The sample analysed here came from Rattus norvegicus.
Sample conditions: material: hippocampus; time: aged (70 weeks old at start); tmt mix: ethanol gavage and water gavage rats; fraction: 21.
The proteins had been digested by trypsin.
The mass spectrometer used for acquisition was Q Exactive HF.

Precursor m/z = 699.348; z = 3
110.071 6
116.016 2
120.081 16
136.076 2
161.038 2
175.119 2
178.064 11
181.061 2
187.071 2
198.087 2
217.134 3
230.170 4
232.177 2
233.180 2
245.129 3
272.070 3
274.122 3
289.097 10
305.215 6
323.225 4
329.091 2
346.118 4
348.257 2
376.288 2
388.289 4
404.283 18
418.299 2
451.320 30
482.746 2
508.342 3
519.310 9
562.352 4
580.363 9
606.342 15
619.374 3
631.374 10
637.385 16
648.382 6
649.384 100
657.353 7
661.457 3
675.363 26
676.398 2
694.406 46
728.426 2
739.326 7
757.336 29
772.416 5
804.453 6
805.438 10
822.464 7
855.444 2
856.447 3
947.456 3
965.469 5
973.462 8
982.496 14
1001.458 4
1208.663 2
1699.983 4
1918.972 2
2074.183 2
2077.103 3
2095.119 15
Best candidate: [TMTpro]-VDSC[Trioxidation]PFIC[Carbamidomethyl]QGGEK[TMTpro]
How sure: highly likely, 90%
Modifications: a TMTpro tag on the N-terminus, trioxidation on C4, carbamidomethylation on C8 and a TMTpro tag on K13
Formula: C76[13C]14H144N18[15N]4O30S2
Theoretical neutral mass: 2095.0211 Da
Bond coverage: 11 of 12
Species: Rattus norvegicus
Peak annotations:
* 694.41 = y(4)
* 451.32 = y(1)
* 757.34 = b(4)
* 404.28 = b(1)
* 120.08 = immonium F
* 637.39 = y(3)
* 606.34 = b(3)
* 982.50 = y(6)
* 289.10 = internal C[Carbamidomethyl]Q
* 805.44 = y(5)-NH3
* 519.31 = b(2)
* 580.36 = y(2)
* 973.46 = a(6)
* 822.46 = y(5)
* 739.33 = b(4)-H2O
* 305.22 = whole tag
* 804.45 = y(5)-H2O
* 965.47 = y(6)-NH3
* 562.35 = y(2)-H2O
* 346.12 = internal C[Carbamidomethyl]QG
* 1001.46 = b(6)
* 217.13 = internal PF-CO
* 619.37 = y(3)-H2O
* 245.13 = internal PF
* 274.12 = internal IC[Carbamidomethyl]
* 376.29 = a(1)
* 187.07 = internal GE
* 482.75 = y(6)-H2O 2+
* 676.40 = y(4)-H2O